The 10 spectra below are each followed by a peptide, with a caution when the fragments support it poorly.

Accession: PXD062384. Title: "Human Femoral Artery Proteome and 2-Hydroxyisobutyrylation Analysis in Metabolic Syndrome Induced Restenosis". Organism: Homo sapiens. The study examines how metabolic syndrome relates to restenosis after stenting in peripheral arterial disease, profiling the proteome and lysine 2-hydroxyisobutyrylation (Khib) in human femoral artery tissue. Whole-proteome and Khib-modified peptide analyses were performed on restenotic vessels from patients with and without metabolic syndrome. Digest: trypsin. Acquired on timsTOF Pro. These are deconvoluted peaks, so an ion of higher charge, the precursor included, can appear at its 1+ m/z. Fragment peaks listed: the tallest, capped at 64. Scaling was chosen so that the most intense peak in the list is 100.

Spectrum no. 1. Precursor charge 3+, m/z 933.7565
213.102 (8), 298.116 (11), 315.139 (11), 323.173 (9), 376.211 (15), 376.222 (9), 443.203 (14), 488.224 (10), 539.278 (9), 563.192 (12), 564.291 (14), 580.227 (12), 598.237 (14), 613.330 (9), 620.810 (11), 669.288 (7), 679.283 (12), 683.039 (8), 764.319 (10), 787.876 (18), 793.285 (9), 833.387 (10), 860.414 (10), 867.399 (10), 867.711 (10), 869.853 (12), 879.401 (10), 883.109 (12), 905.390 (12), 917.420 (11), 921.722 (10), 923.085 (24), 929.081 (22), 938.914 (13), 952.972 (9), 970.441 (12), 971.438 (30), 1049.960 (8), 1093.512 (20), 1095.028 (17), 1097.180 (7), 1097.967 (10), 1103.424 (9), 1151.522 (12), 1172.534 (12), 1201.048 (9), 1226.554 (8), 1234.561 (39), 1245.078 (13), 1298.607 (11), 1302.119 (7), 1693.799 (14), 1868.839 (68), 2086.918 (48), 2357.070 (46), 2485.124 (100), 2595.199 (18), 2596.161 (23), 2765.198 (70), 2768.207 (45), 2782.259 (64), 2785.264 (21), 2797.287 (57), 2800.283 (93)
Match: WQQGNVFS(-h2o)C(cam)SVM(ox)HEALHNHYTQK
Chance of being right: 15%
Next best: WQQGNVFSC(cam)S(-h2o)VM(ox)HEALHNHYTQK (confidence 15%)
Localization is not certain.
Assigned peaks for the leading candidate: b2-NH3+ 298.116, b2+ 315.139, y3+ 376.222, b3+ 443.203, y4+ 539.278, y10++ 620.810, b7+ 860.414, y16++ 970.441, y18++ 1093.512, y21-NH3++ 1234.561, y14-NH3+ 1693.799, y17+ 2086.918, y20+ 2357.070, y21+ 2485.124, y22-H2O+ 2595.199, y22-NH3+ 2596.161

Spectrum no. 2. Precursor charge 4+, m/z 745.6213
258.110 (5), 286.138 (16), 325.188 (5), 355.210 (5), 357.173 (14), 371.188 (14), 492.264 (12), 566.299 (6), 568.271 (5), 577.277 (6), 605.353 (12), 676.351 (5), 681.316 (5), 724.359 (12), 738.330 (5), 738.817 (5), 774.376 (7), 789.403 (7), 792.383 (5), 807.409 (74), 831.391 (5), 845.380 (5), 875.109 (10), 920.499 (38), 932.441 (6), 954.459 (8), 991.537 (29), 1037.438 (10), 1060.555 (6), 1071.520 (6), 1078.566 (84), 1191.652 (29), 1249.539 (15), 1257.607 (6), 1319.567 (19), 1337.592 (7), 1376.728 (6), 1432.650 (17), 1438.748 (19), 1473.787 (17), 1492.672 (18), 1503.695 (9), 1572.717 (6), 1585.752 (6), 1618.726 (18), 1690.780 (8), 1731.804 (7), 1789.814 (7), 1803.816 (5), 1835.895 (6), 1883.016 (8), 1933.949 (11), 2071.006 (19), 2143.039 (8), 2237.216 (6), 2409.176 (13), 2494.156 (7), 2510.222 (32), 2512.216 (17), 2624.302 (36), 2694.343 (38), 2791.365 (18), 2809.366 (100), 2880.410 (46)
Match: VADALTN(-nh3)AVAHVDDMPNALSALSDLHAHK
Chance of being right: 70%
Next best: none in contention
Assigned peaks: internal-ADA 258.110, b3+ 286.138, y3+ 355.210, b4+ 357.173, y4+ 492.264, y5+ 605.353, y7-H2O+ 789.403, y7+ 807.409, y25+++ 875.109, y8+ 920.499, y9+ 991.537, y10-H2O+ 1060.555, y20++ 1071.520, y10+ 1078.566, y11+ 1191.652, y13+ 1376.728, y14+ 1473.787, b16-H2O+ 1585.752, y18+ 1933.949, y19+ 2071.006, y23+ 2409.176, y24+ 2510.222, y26+ 2694.343, y27-H2O+ 2791.365, y27+ 2809.366, y28+ 2880.410

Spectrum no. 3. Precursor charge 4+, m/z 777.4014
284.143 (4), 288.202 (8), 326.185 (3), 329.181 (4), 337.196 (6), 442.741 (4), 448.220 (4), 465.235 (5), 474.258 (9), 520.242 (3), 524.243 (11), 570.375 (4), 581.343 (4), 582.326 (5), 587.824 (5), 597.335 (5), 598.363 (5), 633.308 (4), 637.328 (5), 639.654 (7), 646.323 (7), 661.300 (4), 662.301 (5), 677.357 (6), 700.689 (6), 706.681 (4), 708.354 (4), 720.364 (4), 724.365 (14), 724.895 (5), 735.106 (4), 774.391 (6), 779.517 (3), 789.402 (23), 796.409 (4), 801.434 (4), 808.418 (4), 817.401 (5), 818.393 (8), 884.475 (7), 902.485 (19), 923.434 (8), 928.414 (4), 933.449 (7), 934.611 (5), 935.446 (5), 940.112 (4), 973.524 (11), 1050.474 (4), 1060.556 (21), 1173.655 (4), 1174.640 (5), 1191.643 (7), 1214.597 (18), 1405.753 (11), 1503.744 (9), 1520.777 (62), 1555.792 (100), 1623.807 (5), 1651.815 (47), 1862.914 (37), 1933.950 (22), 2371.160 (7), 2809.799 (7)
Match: unidentified

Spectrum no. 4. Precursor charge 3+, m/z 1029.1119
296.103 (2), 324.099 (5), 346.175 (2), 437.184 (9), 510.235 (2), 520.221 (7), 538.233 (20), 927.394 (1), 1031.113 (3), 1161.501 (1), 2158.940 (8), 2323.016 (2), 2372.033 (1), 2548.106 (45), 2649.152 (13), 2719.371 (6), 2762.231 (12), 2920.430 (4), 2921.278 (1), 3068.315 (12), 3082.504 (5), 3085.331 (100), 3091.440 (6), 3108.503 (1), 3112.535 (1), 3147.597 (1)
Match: YC(cam)LTPEYPELGEPAHNHHAHN(deam)YYNSA
Chance of being right: 20%
Next best: YC(cam)LTPEYPELGEPAHN(deam)HHAHNYYNSA (confidence 20%); YC(cam)LTPEYPELGEPAHNHHAHNYYN(deam)SA (confidence 15%)
Localization is not certain.
Assigned peaks for the leading candidate: a2+ 296.103, b2+ 324.099, b3+ 437.184, a4+ 510.235, b4-H2O+ 520.221, b4+ 538.233, b7+ 927.394, y20++ 1161.501, y19+ 2158.940, y22+ 2548.106, y23+ 2649.152, y24+ 2762.231, precursor+ 3085.331

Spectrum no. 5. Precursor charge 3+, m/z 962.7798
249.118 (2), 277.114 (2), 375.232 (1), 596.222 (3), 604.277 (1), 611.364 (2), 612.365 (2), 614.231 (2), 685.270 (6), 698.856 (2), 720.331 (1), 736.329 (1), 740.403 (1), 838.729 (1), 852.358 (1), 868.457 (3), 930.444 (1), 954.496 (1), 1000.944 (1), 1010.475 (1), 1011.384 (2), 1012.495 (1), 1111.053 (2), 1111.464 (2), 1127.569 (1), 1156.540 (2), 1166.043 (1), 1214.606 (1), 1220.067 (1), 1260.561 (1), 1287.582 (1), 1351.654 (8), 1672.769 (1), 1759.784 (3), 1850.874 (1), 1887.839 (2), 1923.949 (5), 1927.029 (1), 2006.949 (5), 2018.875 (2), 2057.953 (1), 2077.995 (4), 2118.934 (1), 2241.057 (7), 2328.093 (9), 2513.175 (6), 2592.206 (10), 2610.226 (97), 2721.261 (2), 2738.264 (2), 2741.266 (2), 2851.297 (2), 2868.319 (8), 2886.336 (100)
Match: unknown

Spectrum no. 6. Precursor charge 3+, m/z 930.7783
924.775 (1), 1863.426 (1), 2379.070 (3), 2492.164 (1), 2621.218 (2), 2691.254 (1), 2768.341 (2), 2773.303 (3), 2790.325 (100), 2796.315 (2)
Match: VAQLEAQC(cam)QEPC(cam)KDTVQIHDITGK, carrying a sodium ion in place of a proton (+21.982 Da) at an undetermined site
Chance of being right: 40%
Next best: none in contention
Assigned peaks: precursor-H2O+++ 924.775, y20+ 2379.070, y21+ 2492.164, y23+ 2691.254, precursor+ 2790.325

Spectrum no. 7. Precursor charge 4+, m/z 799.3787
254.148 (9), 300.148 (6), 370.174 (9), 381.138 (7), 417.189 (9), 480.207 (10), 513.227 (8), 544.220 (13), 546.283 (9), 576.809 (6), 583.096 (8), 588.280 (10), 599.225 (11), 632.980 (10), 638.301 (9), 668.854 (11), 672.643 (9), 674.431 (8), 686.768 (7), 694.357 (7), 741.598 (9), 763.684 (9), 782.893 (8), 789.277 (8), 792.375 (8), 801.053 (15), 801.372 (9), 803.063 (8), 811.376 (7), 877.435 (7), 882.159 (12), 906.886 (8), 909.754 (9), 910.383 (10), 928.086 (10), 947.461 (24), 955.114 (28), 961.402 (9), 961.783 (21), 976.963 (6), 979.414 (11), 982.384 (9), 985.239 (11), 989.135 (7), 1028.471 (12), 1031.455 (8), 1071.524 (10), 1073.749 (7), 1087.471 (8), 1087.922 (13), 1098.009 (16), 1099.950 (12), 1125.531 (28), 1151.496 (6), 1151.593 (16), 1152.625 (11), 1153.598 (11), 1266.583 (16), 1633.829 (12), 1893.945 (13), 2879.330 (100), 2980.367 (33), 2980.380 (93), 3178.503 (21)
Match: TLTPGGHAEHDGQPYC(cam)HK(cam)PC(cam)YGILFGPK
Chance of being right: 25%
Next best: TLTPGGHAEHDGQPYC(cam)H(cam)KPC(cam)YGILFGPK (confidence 15%)
Localization is not certain.
Assigned peaks for the leading candidate: y11++ 668.854, y6+ 674.431, y24+++ 928.086, y15++ 947.461, y10+ 1151.593, y13+ 1633.829, y15+ 1893.945, y25+ 2879.330, y26+ 2980.367

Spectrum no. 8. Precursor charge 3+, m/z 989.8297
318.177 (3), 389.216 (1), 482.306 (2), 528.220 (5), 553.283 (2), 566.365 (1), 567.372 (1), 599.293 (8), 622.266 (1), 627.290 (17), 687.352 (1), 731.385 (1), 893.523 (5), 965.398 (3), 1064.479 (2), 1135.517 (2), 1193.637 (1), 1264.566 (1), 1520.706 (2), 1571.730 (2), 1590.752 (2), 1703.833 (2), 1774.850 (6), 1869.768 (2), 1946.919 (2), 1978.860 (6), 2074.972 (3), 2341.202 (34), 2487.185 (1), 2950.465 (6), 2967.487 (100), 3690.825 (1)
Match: no confident match

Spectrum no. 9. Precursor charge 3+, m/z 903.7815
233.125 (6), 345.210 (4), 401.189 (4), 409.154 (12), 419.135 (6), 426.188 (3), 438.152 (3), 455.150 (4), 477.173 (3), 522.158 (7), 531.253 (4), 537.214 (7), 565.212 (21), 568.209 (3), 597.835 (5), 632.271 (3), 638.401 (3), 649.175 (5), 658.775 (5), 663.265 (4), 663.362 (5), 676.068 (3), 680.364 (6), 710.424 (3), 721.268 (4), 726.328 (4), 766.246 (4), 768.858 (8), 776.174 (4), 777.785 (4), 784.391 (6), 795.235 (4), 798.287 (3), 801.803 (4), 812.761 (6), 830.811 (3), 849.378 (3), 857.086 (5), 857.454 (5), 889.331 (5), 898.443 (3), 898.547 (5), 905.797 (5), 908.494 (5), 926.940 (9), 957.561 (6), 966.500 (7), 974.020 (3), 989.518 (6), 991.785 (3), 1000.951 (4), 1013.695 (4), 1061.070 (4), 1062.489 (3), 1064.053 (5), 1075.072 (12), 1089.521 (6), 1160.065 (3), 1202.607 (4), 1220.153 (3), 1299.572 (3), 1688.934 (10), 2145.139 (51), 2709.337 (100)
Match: (+26)-C(cam)SYQPTMEGVHTVHVTFAGVPIPR
Chance of being right: 35%
Next best: none in contention
Assigned peaks: a3+ 409.154, b3-H2O+ 419.135, a4+ 537.214, b4+ 565.212, y6+ 638.401, b11++ 658.775, y22+++ 812.761, y17++ 908.494, y9+ 957.561, y18++ 974.020, b17++ 1000.951, y20-H2O++ 1064.053, y20+ 2145.139, precursor+ 2709.337

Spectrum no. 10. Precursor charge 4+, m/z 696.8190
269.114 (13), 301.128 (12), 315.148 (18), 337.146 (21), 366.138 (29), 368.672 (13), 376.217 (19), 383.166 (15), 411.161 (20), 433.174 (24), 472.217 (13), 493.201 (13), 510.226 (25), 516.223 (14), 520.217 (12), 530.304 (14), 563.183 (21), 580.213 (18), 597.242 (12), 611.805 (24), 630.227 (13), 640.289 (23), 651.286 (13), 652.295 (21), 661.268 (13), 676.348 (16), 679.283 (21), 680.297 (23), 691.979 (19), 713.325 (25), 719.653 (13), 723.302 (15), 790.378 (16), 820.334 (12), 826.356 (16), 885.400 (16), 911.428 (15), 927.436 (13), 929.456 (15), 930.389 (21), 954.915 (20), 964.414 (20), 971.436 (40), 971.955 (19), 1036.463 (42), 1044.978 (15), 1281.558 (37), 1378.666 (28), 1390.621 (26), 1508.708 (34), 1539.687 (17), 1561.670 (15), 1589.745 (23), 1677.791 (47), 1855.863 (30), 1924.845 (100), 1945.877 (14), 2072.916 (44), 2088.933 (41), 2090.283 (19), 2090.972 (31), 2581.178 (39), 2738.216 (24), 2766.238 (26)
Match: WQQGN(-nh3)VFSC(cam)SVMHEALHNHYTQK
Chance of being right: 30%
Next best: WQQ(-nh3)GNVFSC(cam)SVMHEALHNHYTQK (confidence 10%)
Localization is not certain.
Assigned peaks for the leading candidate: b2+ 315.148, y3+ 376.217, internal-QQGN(-nh3) 411.161, internal-NHYT 516.223, b5-NH3+ 580.213, b5+ 597.242, y10-H2O++ 611.805, y5+ 676.348, b6-NH3+ 679.283, y6+ 790.378, b7-NH3+ 826.356, y7+ 927.436, y16++ 971.436, y17-NH3++ 1036.463, y17++ 1044.978, y12+ 1508.708, y13-H2O+ 1589.745, y14-NH3+ 1677.791, y16-NH3+ 1924.845, y17+ 2088.933, y22-NH3+ 2581.178